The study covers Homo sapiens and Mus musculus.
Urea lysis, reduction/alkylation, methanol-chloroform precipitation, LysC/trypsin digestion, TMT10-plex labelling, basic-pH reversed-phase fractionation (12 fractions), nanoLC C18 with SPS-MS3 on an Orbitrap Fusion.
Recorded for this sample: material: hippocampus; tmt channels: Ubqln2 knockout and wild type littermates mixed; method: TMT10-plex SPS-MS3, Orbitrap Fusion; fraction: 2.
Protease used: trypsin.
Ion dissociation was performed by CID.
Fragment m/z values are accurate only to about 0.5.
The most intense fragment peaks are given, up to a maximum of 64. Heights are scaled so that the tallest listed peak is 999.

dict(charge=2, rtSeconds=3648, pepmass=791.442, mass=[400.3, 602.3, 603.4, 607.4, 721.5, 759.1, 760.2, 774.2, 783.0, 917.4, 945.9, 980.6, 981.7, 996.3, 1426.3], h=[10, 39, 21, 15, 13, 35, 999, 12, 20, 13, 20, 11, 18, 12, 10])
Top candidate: [+229.1629]-AVSDM[+15.9949]LIAC[+57.0215]K[+229.1629] (prob. 90%)
Calculated monoisotopic mass: 1580.8672 Da
Backbone bonds with an ion: 3 of 9
From protein: Talin-2 (Tln2, Q71LX4)
Residues: 2123-2132
Order taken from the database: A1-V2, S3-D4, M5-I7, A8-K10
Explained peaks: 400.3 b2 | 602.3 b4 | 603.4 b4+i | 607.4 y3